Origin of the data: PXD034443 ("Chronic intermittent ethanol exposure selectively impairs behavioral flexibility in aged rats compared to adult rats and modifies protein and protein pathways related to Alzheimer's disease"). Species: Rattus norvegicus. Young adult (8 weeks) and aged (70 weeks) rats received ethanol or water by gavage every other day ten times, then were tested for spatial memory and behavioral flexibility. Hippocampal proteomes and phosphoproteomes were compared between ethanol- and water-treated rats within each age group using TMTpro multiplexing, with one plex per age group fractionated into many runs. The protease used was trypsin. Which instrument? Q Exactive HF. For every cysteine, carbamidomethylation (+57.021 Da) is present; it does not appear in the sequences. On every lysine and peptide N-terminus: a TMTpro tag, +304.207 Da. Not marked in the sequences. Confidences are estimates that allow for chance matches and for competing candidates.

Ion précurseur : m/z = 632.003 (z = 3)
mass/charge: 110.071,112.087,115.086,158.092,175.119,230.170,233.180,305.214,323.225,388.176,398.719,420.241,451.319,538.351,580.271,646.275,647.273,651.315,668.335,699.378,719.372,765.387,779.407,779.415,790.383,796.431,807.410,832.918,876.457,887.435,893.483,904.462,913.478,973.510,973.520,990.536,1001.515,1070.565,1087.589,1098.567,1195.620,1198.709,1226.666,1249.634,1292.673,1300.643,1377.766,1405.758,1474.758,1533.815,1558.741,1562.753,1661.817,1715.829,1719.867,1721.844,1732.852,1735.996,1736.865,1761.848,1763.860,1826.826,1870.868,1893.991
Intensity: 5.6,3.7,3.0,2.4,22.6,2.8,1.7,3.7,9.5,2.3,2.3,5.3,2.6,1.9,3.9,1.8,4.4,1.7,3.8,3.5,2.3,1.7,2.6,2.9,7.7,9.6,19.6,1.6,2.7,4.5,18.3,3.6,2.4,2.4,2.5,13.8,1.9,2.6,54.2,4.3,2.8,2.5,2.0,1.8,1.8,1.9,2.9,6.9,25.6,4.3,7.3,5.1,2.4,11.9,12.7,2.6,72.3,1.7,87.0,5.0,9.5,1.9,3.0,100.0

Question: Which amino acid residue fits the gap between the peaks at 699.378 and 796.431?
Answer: A gap of 97.053 fits proline (P), residue mass 97.053.

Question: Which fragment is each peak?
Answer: y1 +R = 175.119, y6 = 699.378, y7 +P = 796.431, y7^2+ = 398.719, y8 +P = 893.483, y9 +P = 990.536, y10 +P = 1087.589, y13 +CAR = 1474.758, b1 +D = 420.241, b2 +C = 580.271, b3 +A = 651.315, b4 +R = 807.410, b5 +P = 904.462, b6 +P = 1001.515, b7 +P = 1098.567, b8 +P = 1195.620, b9 +P = 1292.673, b10 +L = 1405.758, b11 +Q = 1533.815, b13 +AD = 1719.867, y1-NH3 = 158.092, y7-NH3 = 779.407, y8-NH3 = 876.457, y9-NH3 = 973.510, y10-NH3 = 1070.565, y11-NH3 = 1226.666, b4-NH3 = 790.383, b5-NH3 = 887.435, a4 = 779.415, a6 = 973.520, a10 = 1377.766, precursor = 1893.991, internal CAR = 388.176, immonium R-NH3 = 112.087, tag ion = 305.214

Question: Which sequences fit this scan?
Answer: DCARPPPPPLQADR
Confidence in the match: 0.99

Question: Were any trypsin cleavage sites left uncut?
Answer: Missed cleavages: none.

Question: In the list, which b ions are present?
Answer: b1, b2, b3, b4, b5, b6, b7, b8, b9, b10, b11 and b13.